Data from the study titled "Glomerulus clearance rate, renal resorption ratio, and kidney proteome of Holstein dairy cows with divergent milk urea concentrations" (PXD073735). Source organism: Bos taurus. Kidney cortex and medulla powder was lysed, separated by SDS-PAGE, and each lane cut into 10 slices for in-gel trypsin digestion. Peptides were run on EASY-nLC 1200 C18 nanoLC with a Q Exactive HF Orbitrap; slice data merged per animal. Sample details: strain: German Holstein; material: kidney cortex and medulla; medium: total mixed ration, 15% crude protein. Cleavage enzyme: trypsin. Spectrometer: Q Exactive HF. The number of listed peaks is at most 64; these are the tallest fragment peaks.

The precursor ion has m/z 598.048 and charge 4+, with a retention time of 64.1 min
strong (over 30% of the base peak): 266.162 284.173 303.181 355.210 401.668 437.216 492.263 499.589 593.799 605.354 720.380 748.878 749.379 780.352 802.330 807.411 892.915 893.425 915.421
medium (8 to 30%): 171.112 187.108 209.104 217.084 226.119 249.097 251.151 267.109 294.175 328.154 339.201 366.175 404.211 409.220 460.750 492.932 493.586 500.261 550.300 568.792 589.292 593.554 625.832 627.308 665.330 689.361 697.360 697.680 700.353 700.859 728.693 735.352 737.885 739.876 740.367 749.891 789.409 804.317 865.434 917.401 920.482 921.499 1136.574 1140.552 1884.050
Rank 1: AVEHLDDLPGALSELSDLHAHK + a sodium ion in place of a proton (+21.982 Da) (site open) (probable, 90%)
Neutral mass: 2388.163 Da
Fragment ions: 284.173 is y2, 355.210 is y3, 492.263 is y4, 605.354 is y5, 303.181 is y5++, 720.380 is y6, 807.411 is y7, 404.211 is y7++, 920.482 is y8, 460.750 is y8++, 1136.574 is y10, 568.792 is y10++, 689.361 is y13++, 737.885 is y14++, 697.360 is y19+++, 740.367 is y20+++, 171.112 is b2, 437.216 is b4, 550.300 is b5, 665.330 is b6, 802.330 is b7, 401.668 is b7++, 915.421 is b8, 1140.552 is b11, 627.308 is b12++, 735.352 is b14++, 892.915 is b17++, 266.162 is y2-H2O, 789.409 is y7-H2O, 409.220 is a4, 593.554 is precursor-H2O++++, 593.799 is precursor-NH3++++, 209.104 is internal HA, 217.084 is internal SE, 226.119 is internal PGA, 249.097 is internal EH-H2O, 251.151 is internal HL, 267.109 is internal EH, 339.201 is internal LPGA, 366.175 is internal VEH